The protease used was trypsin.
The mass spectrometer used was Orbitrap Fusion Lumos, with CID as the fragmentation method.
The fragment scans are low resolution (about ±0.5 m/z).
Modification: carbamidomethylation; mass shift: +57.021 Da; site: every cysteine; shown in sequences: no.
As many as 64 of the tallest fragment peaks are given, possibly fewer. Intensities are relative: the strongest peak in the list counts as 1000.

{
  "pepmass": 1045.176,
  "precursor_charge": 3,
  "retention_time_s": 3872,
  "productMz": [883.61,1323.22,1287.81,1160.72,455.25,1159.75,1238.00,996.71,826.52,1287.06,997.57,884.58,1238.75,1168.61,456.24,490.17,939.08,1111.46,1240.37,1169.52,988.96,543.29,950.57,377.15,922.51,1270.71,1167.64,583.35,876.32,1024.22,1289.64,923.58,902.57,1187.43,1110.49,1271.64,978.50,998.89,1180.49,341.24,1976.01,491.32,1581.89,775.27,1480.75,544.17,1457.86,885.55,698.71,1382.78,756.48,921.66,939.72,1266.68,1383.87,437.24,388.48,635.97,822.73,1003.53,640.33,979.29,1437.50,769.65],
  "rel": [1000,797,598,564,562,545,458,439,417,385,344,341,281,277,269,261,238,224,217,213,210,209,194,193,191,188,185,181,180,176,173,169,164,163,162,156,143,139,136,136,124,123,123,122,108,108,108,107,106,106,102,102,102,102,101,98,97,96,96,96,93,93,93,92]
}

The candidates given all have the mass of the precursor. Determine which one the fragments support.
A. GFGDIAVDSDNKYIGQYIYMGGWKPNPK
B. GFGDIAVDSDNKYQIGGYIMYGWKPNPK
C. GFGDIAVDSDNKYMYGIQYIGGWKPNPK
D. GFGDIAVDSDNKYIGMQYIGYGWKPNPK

Chosen: C (GFGDIAVDSDNKYMYGIQYIGGWKPNPK).

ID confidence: confident
Labelled peaks:
883.61,y8
1287.81,y11
455.25,y4
1159.75,y10
1238.00,y21 2+
996.71,y9
826.52,y7
1287.06,y22 2+
997.57,y9 iso1
884.58,y8 iso1
490.17,b5
543.29,b6-H2O
377.15,b4
1270.71,y11-NH3
583.35,y5
1271.64,y11-NH3 iso1
1180.49,y20 2+
341.24,y3-NH3
775.27,b8
1457.86,y13
1382.78,b13
1383.87,b13 iso1
437.24,y4-H2O
388.48,b8 2+
769.65,y6